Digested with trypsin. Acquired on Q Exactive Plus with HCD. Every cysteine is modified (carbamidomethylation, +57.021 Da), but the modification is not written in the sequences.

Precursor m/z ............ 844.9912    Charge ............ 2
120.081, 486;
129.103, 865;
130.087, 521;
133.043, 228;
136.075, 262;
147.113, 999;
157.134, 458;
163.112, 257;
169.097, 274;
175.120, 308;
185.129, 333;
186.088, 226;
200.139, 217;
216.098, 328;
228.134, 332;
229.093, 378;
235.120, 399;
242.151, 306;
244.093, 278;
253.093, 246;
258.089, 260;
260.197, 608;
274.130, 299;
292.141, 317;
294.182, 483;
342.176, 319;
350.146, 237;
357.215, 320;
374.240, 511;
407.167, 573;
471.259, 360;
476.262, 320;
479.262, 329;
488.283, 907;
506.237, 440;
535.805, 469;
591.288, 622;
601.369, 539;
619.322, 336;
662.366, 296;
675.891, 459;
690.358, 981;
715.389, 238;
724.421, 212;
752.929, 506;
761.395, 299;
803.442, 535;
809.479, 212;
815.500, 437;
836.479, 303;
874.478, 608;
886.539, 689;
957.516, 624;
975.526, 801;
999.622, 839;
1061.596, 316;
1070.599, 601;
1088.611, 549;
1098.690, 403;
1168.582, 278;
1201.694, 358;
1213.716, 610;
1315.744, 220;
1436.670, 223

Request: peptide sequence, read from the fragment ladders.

With a charge of 2+, the precursor at m/z 844.9912 amounts to 1687.968 Da as a neutral molecule.

The y ladder begins at 19.018 (water plus a proton) and is read from the C-terminus:
y1 147.113: +128.095 = K
y2 260.197: +113.084 = L/I
y3 374.240: +114.043 = N
y4 488.283: +114.043 = N
y5 601.369: +113.086 = L/I
y7 815.500: +214.131 = perhaps L/I + T (order unknown)
y8 886.539: +71.039 = A
y9 999.622: +113.083 = L/I
y10 1098.690: +99.068 = V
y11 1213.716: +115.026 = D
What is left from the last y ion to MH+: 475.26 = a gap, left open

The b ladder begins at 1.007 (a proton) and is read from the N-terminus:
b2 185.129: +184.122 = perhaps A + L/I (order unknown)
b3 242.151: +57.022 = G
b5 476.262: +234.111 = perhaps A + Y, or F + S, or H + P (order unknown)
b6 591.288: +115.026 = D
b7 690.358: +99.070 = V
b8 803.442: +113.084 = L/I
b9 874.478: +71.036 = A
b10 975.526: +101.048 = T
b11 1088.611: +113.085 = L/I
b12 1201.694: +113.083 = L/I
b13 1315.744: +114.050 = N
The whole peptide (MH+ - H2O) lies 355.22 above the last b ion, matching a gap, left open

That gives [184.122]G[234.111]DVLATLLNNLK; these steps do not settle the rest. Mass does not tell L from I, so L stands for either.

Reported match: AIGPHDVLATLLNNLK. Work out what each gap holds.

184.122 Da is AI, whose residues add up to 184.121.
234.111 Da is PH, whose residues add up to 234.112.
Whole peptide: calculated 1687.962 Da, measured 1687.968.

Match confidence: 0.99
Peak labels:
147.113  y1+
690.358  b7+
488.283  y4+
129.103  y1-H2O+
999.622  y9+
975.526  b10+
886.539  y8+
957.516  b10-H2O+
591.288  b6+
1213.716  y11+
260.197  y2+
874.478  b9+
1070.599  b11-H2O+
407.167  internal GPHD
1088.611  b11+
601.369  y5+
803.442  b8+
130.087  y1-NH3+
374.240  y3+
752.929  y14++
535.805  b11-H2O++
675.891  y12++
157.134  a2+
815.500  y7+
1098.690  y10+
235.120  internal PH
229.093  internal NN
471.259  y4-NH3+
1201.694  b12+
185.129  b2+
228.134  internal LN
479.262  b10-H2O++
357.215  y3-NH3+
476.262  b5+
342.176  internal LNN
292.141  internal GPH
242.151  b3+
836.479  precursor-NH3++
662.366  a7+
253.093  internal HD
715.389  b14++
350.146  internal PHD
1315.744  b13+
200.139  internal LN-CO
724.421  y13++